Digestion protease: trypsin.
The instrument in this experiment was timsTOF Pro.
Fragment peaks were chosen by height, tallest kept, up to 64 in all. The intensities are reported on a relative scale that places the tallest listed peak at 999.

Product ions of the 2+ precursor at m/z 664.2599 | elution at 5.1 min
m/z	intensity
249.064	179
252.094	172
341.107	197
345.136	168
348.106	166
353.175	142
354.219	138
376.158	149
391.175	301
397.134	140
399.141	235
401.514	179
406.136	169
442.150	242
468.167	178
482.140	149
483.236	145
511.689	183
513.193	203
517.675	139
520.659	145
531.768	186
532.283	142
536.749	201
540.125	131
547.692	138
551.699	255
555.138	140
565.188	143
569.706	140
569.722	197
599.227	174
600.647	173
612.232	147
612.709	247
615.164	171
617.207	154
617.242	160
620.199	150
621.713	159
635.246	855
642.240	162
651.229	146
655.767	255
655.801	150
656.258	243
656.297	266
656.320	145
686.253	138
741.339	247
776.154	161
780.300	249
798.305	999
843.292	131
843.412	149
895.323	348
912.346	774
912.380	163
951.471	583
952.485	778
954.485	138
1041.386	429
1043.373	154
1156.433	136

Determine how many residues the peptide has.
Residue count: 11.

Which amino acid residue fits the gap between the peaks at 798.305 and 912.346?
The spacing comes out at 114.041. That corresponds to asparagine (N), residue mass 114.043.

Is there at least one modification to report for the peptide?
Modifications to report: none.

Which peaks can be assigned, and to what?
y3 (391.175), y5 (635.246), y6 (798.305), y7 (912.346), y8 (1041.386), y6-H2O (780.300), y7-NH3 (895.323), y9-NH3++ (569.706), b4-NH3 (399.141), b5-NH3 (513.193), TNE internal (345.136)

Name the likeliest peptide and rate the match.
ATNENYEDDEK, probability 99%

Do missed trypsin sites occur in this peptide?
None present.

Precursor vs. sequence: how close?
The calculated m/z comes out at 664.2679, for an error of -12.0 ppm.

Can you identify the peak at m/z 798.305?
m/z 798.305 is identified as y6, representing the last 6 residues (YEDDEK), charge 1+.

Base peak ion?
It is y6 at m/z 798.305: the last 6 residues (YEDDEK), charge 1+.